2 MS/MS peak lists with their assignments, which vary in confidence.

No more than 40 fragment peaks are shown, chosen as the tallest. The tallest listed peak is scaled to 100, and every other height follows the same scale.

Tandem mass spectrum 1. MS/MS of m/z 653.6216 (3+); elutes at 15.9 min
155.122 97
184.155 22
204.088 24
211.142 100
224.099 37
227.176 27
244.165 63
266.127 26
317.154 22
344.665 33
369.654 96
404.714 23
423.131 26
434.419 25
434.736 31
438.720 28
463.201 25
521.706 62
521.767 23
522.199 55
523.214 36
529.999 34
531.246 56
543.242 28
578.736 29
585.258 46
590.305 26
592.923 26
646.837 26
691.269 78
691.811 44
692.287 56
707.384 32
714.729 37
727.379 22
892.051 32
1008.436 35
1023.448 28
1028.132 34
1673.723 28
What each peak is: y5 531.25, y5(2+) 266.13, b5(2+) 317.15, b8(2+) 521.71
Candidates, best first:
1. DLKM(ox)EDFM(ox)LLC(cam)PDGSR 60%

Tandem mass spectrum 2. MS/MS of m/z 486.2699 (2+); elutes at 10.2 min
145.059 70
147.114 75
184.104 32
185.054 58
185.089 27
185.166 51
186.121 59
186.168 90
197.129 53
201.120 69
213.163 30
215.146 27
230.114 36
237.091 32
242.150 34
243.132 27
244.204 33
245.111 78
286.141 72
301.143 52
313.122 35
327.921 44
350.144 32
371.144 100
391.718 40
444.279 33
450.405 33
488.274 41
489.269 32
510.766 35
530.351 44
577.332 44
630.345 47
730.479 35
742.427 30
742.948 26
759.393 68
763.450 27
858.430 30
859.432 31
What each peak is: y1 147.11, y4 444.28, y6 630.35, y7 759.39, b2 213.16, a2 185.17
Candidates, best first:
1. IVEGEPSLK 98%
Calculated monoisotopic mass: 970.5335 Da; Explained intensity: 17%; Order not fixed by the main ion series: I1-V2, G4-E5, P6-L8

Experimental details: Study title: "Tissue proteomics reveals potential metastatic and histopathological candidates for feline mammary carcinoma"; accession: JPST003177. Peptides were generated by digestion with trypsin.